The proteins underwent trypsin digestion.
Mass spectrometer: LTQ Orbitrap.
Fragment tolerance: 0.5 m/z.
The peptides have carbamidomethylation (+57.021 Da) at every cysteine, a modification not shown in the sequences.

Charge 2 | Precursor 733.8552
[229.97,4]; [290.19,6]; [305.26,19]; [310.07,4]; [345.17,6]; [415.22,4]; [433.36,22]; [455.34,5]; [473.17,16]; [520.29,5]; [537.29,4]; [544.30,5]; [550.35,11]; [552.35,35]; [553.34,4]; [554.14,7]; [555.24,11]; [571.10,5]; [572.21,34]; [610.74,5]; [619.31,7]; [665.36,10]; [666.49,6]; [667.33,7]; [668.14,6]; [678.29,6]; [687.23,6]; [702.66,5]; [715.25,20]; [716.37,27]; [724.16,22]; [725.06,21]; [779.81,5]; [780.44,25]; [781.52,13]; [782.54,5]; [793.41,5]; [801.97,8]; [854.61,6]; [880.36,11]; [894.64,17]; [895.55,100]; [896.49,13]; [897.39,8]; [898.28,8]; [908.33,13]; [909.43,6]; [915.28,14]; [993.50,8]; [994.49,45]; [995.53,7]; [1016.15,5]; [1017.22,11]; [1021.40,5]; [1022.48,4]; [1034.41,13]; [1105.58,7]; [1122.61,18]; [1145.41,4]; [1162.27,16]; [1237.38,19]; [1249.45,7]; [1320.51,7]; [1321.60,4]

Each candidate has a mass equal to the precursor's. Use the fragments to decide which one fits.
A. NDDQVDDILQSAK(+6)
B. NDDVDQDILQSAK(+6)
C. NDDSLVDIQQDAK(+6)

NDDQVDDILQSAK(+6), labeled A. Matched b and y ions stand at 15 for A, 12 for B and 5 for C.

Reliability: 99%
Peak annotations:
  229.97 b2
  345.17 b3
  473.17 b4
  544.30 a5
  552.35 y5
  553.34 y5 isotope
  554.14 b5-H2O
  555.24 b5-NH3
  572.21 b5
  619.31 y11++
  665.36 y6
  687.23 b6
  780.44 y7
  781.52 y7 isotope
  895.55 y8
  896.49 y8 isotope
  898.28 b8-NH3
  915.28 b8
  994.49 y9
  995.53 y9 isotope
  1105.58 y10-NH3
  1122.61 y10